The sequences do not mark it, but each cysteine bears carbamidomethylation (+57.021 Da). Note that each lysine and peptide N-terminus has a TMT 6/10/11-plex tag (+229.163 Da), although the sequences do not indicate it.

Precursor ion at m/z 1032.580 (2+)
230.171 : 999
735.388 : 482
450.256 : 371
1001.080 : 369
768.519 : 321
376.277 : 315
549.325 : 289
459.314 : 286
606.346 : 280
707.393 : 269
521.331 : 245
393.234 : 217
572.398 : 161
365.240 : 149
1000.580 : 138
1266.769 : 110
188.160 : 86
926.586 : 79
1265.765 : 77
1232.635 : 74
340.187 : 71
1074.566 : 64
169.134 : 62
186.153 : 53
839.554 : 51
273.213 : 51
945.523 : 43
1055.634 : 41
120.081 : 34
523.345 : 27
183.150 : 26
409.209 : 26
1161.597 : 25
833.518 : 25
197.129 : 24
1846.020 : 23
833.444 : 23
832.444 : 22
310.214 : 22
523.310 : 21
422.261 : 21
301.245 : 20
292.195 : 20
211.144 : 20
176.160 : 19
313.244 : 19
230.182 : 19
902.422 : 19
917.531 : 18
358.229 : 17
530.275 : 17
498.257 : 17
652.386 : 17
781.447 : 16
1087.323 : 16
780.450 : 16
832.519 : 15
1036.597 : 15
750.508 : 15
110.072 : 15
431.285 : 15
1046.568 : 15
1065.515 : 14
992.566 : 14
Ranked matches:
1. YGVGEPLESAPVLM[+15.9949]K, very high, 99%
Monoisotopic mass: 2063.1379 Da
Bond coverage: 12 of 14
From protein: Titin (Ttn, A2ASS6)
Position in protein: 25588-25602
Protein's organism: Mus musculus
Measured neutral mass: 2063.145 Da
Order taken from the database: P11-L13
Peak labels: 376.277 [y1]; 523.310 [y2]; 832.519 [y5]; 393.234 [b1]; 450.256 [b2]; 549.325 [b3]; 606.346 [b4]; 735.388 [b5]; 832.444 [b6]; 945.523 [b7]; 1074.566 [b8]; 1161.597 [b9]; 1232.635 [b10]; 459.314 [y2-CH4SO]; 572.398 [y3-CH4SO]; 768.519 [y5-CH4SO]; 839.554 [y6-CH4SO]; 926.586 [y7-CH4SO]; 1055.634 [y8-CH4SO]; 1265.765 [y10-CH4SO]; 365.240 [a1]; 422.261 [a2]; 521.331 [a3]; 707.393 [a5]; 917.531 [a7]; 1046.568 [a8]; 1000.580 [parent-CH4SO 2+]; 169.134 [int PV-CO]; 183.150 [int PL-CO]; 197.129 [int PV]; 211.144 [int PL]; 310.214 [int PVL]; 340.187 [int EPL]; 498.257 [int PLESA]; 230.171 [intact tag]; 833.444 [b6 iso1]; 1266.769 [y10-CH4SO iso1]

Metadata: The biological material was derived from Mus musculus. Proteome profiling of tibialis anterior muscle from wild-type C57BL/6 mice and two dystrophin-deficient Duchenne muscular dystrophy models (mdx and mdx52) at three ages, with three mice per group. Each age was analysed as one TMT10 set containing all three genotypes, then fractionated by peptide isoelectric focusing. Conditions of this sample: strain: C57BL/6 background; material: tibialis anterior muscle; health: mixed: healthy and Duchenne muscular dystrophy models; time: 80 weeks of age; multiplexed genotypes: wild type, mdx, mdx52 (3 mice each); fraction: IEF fraction 59. Proteolytic enzyme: trypsin. Spectra were recorded on Q Exactive using HCD fragmentation.